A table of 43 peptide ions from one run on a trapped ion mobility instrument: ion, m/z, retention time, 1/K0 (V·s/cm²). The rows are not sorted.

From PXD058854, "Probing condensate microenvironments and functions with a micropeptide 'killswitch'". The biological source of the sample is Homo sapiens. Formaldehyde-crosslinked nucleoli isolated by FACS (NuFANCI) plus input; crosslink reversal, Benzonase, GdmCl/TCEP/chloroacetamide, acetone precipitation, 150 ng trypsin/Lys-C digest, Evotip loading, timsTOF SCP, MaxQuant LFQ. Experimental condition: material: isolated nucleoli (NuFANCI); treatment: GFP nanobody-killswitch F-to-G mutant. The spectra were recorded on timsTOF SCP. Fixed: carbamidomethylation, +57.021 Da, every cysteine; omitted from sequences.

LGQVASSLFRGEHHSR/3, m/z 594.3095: 22.6 min, 1/K0 0.861
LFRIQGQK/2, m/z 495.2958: 19.4 min, 1/K0 0.856
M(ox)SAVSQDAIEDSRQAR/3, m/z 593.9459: 17.0 min, 1/K0 0.831
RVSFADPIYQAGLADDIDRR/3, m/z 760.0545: 40.2 min, 1/K0 1.009
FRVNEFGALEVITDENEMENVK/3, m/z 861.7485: 49.5 min, 1/K0 0.954
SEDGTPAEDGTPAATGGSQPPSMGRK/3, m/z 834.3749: 18.4 min, 1/K0 0.906
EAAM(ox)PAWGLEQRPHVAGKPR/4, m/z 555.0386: 22.9 min, 1/K0 0.871
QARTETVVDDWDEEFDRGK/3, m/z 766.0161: 35.5 min, 1/K0 0.976
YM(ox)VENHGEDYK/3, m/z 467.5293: 13.2 min, 1/K0 0.786
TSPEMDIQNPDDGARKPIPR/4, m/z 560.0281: 23.6 min, 1/K0 0.824
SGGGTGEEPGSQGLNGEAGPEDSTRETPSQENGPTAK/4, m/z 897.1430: 20.2 min, 1/K0 1.039
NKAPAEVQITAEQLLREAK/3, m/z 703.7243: 40.4 min, 1/K0 0.988
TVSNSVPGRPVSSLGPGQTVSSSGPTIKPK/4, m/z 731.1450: 27.9 min, 1/K0 1.002
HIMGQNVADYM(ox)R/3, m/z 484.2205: 20.0 min, 1/K0 0.789
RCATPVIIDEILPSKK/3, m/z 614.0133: 39.7 min, 1/K0 0.901
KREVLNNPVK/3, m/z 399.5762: 13.3 min, 1/K0 0.695
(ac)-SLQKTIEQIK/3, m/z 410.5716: 35.5 min, 1/K0 0.718
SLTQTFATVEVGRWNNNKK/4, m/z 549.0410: 36.0 min, 1/K0 0.782
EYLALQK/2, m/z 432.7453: 23.7 min, 1/K0 0.779
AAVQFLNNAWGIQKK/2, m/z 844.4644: 39.7 min, 1/K0 1.126
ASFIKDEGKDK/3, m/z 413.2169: 12.5 min, 1/K0 0.726
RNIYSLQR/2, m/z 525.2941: 18.3 min, 1/K0 0.861
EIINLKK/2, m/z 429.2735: 21.8 min, 1/K0 0.774
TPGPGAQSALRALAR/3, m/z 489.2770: 29.6 min, 1/K0 0.801
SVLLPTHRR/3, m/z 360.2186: 15.4 min, 1/K0 0.666
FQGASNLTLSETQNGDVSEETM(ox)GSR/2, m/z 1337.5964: 30.4 min, 1/K0 1.300
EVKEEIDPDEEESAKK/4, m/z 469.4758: 15.2 min, 1/K0 0.770
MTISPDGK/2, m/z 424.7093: 21.6 min, 1/K0 0.758
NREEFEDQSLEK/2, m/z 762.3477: 18.1 min, 1/K0 0.995
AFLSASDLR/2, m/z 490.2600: 32.3 min, 1/K0 0.834
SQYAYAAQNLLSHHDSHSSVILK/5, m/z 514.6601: 34.2 min, 1/K0 0.822
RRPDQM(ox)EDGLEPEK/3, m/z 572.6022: 13.2 min, 1/K0 0.812
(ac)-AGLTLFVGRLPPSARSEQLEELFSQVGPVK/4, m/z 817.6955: 62.0 min, 1/K0 1.059
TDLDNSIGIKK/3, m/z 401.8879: 21.4 min, 1/K0 0.698
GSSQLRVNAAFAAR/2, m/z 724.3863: 26.2 min, 1/K0 1.016
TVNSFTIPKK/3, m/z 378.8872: 22.1 min, 1/K0 0.687
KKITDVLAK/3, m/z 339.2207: 18.3 min, 1/K0 0.662
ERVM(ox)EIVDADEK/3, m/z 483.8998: 25.8 min, 1/K0 0.758
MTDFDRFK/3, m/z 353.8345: 23.6 min, 1/K0 0.681
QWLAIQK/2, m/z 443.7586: 30.6 min, 1/K0 0.814
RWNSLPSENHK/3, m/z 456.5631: 15.7 min, 1/K0 0.758
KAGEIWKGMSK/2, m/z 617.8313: 18.5 min, 1/K0 0.943
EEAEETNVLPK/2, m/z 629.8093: 22.1 min, 1/K0 0.916